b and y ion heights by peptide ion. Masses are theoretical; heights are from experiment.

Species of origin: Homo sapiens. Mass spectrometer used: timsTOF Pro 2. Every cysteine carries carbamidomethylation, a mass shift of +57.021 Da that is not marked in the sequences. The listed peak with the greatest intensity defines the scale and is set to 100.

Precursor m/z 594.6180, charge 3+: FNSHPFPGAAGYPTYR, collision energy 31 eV
1083.501 (44) b(11)
1052.516 (16) y(10)
1026.479 (16) b(10)
955.463 (9) y(9)
955.442 (17) b(9)
898.442 (11) y(8)
884.405 (39) b(8)
827.405 (25) y(7)
827.383 (53) b(7)
804.367 (26) b(15)++
760.868 (46) y(14)++
756.367 (33) y(6)
730.331 (62) b(6)
699.346 (47) y(5)
583.262 (20) b(5)
536.283 (100) y(4)
513.743 (52) b(10)++
478.225 (38) b(9)++
442.706 (56) b(8)++
439.230 (18) y(3)
268.645 (60) y(4)++

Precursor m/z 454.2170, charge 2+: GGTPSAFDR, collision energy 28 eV
692.336 (80) y(6)
595.283 (100) y(5)
508.251 (25) y(4)
437.214 (16) y(3)
400.183 (24) b(5)
290.146 (30) y(2)
216.098 (35) b(3)

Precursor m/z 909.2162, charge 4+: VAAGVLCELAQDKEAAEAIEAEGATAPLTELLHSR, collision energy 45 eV
1626.816 (1) b(16)
1565.828 (8) y(15)
1562.267 (9) y(29)++
1555.778 (8) b(15)
1494.791 (2) y(14)
1484.741 (8) b(14)
1365.749 (3) y(13)
1361.188 (9) y(26)++
1355.699 (4) b(13)
1308.727 (5) y(12)
1261.640 (17) y(24)++
1249.608 (8) b(25)++
1237.690 (16) y(11)
1227.604 (1) b(12)
1199.084 (7) b(24)++
1163.565 (18) b(23)++
1140.079 (7) y(22)++
1136.642 (22) y(10)
1135.054 (10) b(22)++
1112.577 (4) b(11)
1075.558 (23) y(21)++
1070.533 (8) b(21)++
1065.605 (100) y(9)
1040.039 (11) y(20)++
1035.015 (14) b(20)++
1004.521 (27) y(19)++
984.518 (4) b(10)
970.493 (18) b(19)++
968.552 (10) y(8)
940.000 (17) y(18)++
913.951 (16) b(18)++
913.481 (11) b(9)
904.481 (10) y(17)++
878.433 (24) b(17)++
855.468 (34) y(7)
847.939 (18) y(16)++
813.911 (6) b(16)++
800.397 (9) b(8)
783.418 (11) y(15)++
778.393 (10) b(15)++
754.421 (18) y(6)
747.899 (50) y(14)++
742.874 (12) b(14)++
683.378 (19) y(13)++
671.354 (10) b(7)
654.867 (14) y(12)++
625.378 (13) y(5)
619.349 (15) y(11)++
568.825 (22) y(10)++
533.306 (59) y(9)++
512.294 (31) y(4)
511.324 (3) b(6)
428.238 (7) y(7)++
399.210 (6) y(3)
398.240 (18) b(5)
313.193 (14) y(5)++
299.171 (11) b(4)
262.151 (9) y(2)

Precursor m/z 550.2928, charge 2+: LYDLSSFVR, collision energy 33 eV
986.494 (48) y(8)
823.431 (100) y(7)
708.404 (29) y(6)
595.320 (60) y(5)
508.288 (33) y(4)
421.256 (21) y(3)
392.182 (22) b(3)
277.155 (53) b(2)
274.187 (28) y(2)

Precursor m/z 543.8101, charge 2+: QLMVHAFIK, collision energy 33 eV
958.554 (29) y(8)
940.507 (21) b(8)
845.470 (41) y(7)
714.430 (53) y(6)
680.355 (14) b(6)
615.361 (100) y(5)
478.302 (59) y(4)
407.265 (27) y(3)
373.190 (56) b(3)
260.197 (74) y(2)

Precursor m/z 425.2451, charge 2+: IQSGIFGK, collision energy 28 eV
736.399 (100) y(7)
521.308 (18) y(5)
464.287 (17) y(4)
386.203 (20) b(4)
204.134 (15) y(2)

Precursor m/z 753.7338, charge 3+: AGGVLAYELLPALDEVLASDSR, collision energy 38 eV
1272.643 (26) y(12)
1268.725 (37) b(13)
1175.590 (29) y(11)
1155.641 (36) b(12)
1104.553 (38) y(10)
991.469 (76) y(9)
987.551 (42) b(10)
876.442 (36) y(8)
874.467 (55) b(9)
761.383 (71) b(8)
747.400 (39) y(7)
648.331 (88) y(6)
636.825 (100) y(12)++
632.340 (54) b(7)
535.247 (55) y(5)
469.277 (42) b(6)
464.210 (62) y(4)
377.178 (77) y(3)

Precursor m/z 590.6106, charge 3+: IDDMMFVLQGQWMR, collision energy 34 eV
1164.598 (28) y(9)
1017.530 (4) y(8)
918.461 (28) y(7)
805.377 (100) y(6)
753.295 (30) b(6)
677.319 (76) y(5)
620.297 (40) y(4)
606.226 (29) b(5)
509.269 (38) y(8)++
492.239 (8) y(3)
475.186 (24) b(4)
344.145 (27) b(3)
306.159 (23) y(2)

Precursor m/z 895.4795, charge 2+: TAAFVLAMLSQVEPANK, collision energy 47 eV
1300.693 (24) y(12)
1187.609 (33) y(11)
1116.572 (23) y(10)
1005.544 (13) b(10)
985.531 (43) y(9)
872.447 (91) y(8)
805.428 (28) b(8)
785.415 (39) y(7)
674.387 (41) b(7)
657.357 (40) y(6)
603.350 (28) b(6)
558.288 (43) y(5)
490.266 (32) b(5)
429.246 (61) y(4)
391.198 (46) b(4)
332.193 (21) y(3)
261.156 (35) y(2)
244.129 (100) b(3)

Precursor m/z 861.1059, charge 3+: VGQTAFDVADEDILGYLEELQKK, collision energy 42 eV
1577.842 (49) y(13)
1333.773 (27) y(11)
1248.538 (15) b(12)
1241.621 (41) y(22)++
1220.688 (22) y(10)
1149.081 (95) y(20)++
1107.604 (45) y(9)
1098.557 (46) y(19)++
1063.039 (100) y(18)++
1050.583 (38) y(8)
989.504 (56) y(17)++
931.991 (58) y(16)++
889.441 (27) b(9)
887.520 (26) y(7)
882.457 (47) y(15)++
846.938 (41) y(14)++
818.404 (41) b(8)
774.436 (77) y(6)
719.336 (41) b(7)
645.393 (46) y(5)
610.848 (5) y(10)++
604.309 (47) b(6)
525.795 (40) y(8)++
457.241 (36) b(5)
403.266 (44) y(3)
386.203 (37) b(4)
285.156 (60) b(3)
275.208 (48) y(2)

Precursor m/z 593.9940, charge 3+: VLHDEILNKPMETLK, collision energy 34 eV
1430.756 (19) y(12)
1186.686 (9) y(10)
1073.602 (22) y(9)
1062.594 (10) b(9)
960.518 (13) y(8)
934.499 (19) b(8)
846.475 (45) y(7)
840.953 (21) y(14)++
820.456 (20) b(7)
817.435 (14) b(14)++
784.411 (33) y(13)++
760.893 (13) b(13)++
718.380 (87) y(6)
715.882 (27) y(12)++
710.369 (27) b(12)++
707.372 (30) b(6)
621.328 (22) y(5)
594.288 (39) b(5)
593.847 (100) y(10)++
537.305 (28) y(9)++
531.801 (23) b(9)++
490.287 (13) y(4)
480.763 (28) y(8)++
467.753 (20) b(8)++
465.246 (14) b(4)
361.245 (17) y(3)
359.694 (48) y(6)++
354.190 (21) b(6)++
350.219 (13) b(3)